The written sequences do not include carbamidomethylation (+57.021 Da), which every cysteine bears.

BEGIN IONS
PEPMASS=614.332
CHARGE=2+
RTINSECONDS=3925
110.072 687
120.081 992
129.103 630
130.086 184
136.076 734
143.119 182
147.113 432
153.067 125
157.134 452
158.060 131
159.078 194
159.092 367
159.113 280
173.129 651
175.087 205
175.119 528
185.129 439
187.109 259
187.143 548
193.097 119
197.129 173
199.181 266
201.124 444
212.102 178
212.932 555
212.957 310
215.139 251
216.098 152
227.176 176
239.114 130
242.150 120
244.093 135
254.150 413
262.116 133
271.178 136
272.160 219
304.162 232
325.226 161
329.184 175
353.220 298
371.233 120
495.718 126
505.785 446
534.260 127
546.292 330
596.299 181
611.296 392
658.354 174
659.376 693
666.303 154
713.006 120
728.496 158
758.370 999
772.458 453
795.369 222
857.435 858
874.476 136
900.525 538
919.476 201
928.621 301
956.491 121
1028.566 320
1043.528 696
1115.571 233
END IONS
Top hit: LASVVFYCLR [near certain]
Mods: only the fixed ones
Elemental formula: C57H90N14O14S
Theoretical neutral mass: 1226.6482 Da
Intensity explained: 35%
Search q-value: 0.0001
Taxon: Danio rerio
Measured neutral mass: 1226.649 Da
Residues whose order the peaks leave open: L1-A2, Y7-L9
Interpreted peaks: 758.370 y5; 120.081 imm. F; 857.435 y6; 136.076 imm. Y; 1043.528 y8; 175.119 y1; 157.134 a2; 185.129 b2; 254.150 b3-H2O; 611.296 y4; 353.220 b4-H2O; 272.160 b3; 271.178 y2-NH3; 956.491 y7; 371.233 b4

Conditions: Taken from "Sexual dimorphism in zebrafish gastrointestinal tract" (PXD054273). Organism: Danio rerio. The sample: material: gastrointestinal tract. Protein digestion was performed with trypsin. Instrument used: Q Exactive HF. Fragmentation used: HCD.